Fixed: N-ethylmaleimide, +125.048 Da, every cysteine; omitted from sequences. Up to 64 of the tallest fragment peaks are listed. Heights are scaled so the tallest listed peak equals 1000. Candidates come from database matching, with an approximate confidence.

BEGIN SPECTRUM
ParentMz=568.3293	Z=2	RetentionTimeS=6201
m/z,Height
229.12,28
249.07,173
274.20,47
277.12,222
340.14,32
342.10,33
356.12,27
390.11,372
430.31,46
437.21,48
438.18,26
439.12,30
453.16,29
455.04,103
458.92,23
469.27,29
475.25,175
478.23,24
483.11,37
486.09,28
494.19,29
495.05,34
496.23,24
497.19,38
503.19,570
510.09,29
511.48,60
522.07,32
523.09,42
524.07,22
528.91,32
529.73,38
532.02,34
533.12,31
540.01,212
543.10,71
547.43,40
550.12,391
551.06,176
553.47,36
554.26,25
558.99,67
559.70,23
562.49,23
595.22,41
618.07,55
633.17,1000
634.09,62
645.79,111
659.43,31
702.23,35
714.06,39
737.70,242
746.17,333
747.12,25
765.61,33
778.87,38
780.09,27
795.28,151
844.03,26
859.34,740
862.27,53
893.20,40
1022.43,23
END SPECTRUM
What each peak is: y2 at 274.20, y5 at 633.17, y6 at 746.17, y7 at 859.34, y8 at 1022.43, b2 at 277.12, b3 at 390.11, b4 at 503.19, b7 at 862.27, a2 at 249.07, a4 at 475.25, y5+i at 634.09
Possible peptides:
#1 IYLLPFDVR [very high]
Modified residues: none
Chemical formula: C56H86N12O13
Calculated mass: 1134.6437 Da
Bonds covered: 5 of 8
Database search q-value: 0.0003
Precursor neutral mass: 1134.644 Da

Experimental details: Protease: trypsin. Spectra from Orbitrap Fusion Lumos, fragmentation method CID. Fragment tolerance: 0.5 m/z.